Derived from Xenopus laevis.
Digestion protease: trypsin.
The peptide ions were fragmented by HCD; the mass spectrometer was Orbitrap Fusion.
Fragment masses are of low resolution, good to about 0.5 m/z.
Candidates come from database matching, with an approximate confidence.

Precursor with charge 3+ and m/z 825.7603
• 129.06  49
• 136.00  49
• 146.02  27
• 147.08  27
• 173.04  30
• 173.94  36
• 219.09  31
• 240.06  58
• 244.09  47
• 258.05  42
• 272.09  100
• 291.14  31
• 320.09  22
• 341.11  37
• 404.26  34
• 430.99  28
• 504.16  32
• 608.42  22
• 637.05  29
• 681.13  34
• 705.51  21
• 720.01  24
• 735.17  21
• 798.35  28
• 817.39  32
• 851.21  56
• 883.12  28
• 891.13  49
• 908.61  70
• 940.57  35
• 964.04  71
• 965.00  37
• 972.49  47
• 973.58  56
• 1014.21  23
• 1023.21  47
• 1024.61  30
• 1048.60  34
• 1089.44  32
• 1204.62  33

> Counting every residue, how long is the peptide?
The peptide has 23 residues.

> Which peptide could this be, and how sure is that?
[+42.0106]-MEQTQDGGNLSGVHHIILVLSGK
Est. probability: 99%

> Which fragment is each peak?
147.08,y1
291.14,y3
404.26,y4
608.42,y11^2+
637.05,y12^2+
851.21,y17^2+
908.61,y18^2+
972.49,y19^2+
1023.21,y20^2+
173.94,b1
430.99,b3
817.39,b15^2+
129.06,y1-H2O
1014.21,y20-H2O^2+
146.02,a1 or y3^2+

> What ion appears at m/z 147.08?
Assignment for m/z 147.08: y1, i.e. the last residue (K), charge 1+.

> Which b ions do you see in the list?
b1, b3 and b15.

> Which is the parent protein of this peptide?
Cytosolic Fe-S cluster assembly factor nubp2 (nubp2, Q6DEE4), residues 1 to 23.

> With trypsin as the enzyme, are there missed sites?
Missed sites: 0.